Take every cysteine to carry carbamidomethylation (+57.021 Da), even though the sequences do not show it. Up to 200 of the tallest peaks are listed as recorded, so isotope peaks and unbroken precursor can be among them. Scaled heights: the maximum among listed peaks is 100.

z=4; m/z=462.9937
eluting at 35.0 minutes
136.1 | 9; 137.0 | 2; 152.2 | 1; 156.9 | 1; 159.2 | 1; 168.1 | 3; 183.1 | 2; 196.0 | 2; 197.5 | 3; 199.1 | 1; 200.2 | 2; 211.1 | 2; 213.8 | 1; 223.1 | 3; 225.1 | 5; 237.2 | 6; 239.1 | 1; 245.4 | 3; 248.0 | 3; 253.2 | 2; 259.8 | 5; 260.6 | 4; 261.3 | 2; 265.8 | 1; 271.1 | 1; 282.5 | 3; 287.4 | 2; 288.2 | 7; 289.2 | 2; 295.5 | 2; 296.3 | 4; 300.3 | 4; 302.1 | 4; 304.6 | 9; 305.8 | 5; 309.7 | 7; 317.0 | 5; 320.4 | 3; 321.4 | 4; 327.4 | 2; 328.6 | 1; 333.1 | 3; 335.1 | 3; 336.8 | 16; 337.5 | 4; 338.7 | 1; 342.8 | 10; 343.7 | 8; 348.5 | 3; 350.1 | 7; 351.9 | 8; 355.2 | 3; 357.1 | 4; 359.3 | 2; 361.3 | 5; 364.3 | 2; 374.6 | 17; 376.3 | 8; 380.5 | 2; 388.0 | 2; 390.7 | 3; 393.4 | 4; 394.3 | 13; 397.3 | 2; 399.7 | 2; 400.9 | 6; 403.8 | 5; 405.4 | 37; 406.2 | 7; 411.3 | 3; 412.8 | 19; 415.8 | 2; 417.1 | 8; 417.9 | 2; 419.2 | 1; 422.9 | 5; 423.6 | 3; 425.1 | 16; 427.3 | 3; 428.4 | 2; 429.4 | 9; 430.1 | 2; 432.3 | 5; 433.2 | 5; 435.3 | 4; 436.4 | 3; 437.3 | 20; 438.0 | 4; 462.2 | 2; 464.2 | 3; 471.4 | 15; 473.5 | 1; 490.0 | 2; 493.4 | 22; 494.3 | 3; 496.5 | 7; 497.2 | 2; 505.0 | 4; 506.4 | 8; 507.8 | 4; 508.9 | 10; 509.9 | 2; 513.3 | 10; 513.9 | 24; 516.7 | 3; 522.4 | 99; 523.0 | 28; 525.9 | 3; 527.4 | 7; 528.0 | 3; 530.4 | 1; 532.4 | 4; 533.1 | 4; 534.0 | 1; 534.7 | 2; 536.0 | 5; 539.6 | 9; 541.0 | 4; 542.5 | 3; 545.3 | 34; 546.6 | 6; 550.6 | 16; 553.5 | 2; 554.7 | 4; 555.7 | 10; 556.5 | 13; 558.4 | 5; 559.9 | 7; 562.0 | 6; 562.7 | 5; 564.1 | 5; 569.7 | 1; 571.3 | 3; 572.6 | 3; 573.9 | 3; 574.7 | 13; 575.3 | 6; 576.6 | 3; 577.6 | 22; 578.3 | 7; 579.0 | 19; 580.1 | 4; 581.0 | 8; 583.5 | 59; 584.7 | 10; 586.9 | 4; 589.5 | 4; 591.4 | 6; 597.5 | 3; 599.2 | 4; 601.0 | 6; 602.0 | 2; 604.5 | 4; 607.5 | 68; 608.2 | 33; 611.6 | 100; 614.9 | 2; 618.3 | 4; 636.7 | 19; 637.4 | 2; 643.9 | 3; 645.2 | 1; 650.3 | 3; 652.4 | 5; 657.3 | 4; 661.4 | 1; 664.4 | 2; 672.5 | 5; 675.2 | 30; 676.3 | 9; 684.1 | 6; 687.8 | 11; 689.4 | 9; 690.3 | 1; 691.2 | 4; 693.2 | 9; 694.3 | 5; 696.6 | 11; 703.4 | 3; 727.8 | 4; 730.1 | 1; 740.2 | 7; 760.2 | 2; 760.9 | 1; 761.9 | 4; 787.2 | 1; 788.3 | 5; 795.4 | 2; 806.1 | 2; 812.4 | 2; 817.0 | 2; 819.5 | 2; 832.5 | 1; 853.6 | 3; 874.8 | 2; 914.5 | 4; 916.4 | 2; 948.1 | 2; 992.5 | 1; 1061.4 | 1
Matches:
#1 QGWTYGIQQDVKNRR (99%)
Modified residues: none
Molecular formula: C80H125N27O24
Precursor mass error: +3.6 ppm
Matched intensity: 22%
Protein's organism: Mus musculus
Measured neutral mass: 1847.946 Da
Stretches of unproven order: Q1-W3, T4-Y5, V11-R15
Explained peaks:
336.8  y5++
394.3  y6++
522.4  y8++
579.0  y9++
607.5  y10++
405.4  y10+++
493.4  y12+++
693.2  b6
675.2  b6-H2O
136.1  Imm-Y

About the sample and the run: The sample under study is from Mus musculus. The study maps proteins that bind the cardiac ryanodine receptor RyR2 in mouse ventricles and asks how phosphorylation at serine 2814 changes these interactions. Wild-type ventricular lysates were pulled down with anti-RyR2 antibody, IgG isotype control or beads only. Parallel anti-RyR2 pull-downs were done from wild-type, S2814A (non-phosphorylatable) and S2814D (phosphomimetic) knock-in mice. Proteins were digested with trypsin. Fragmentation was carried out by CID, with LTQ Orbitrap Discovery as the instrument. Fragment tolerance: 0.5 m/z.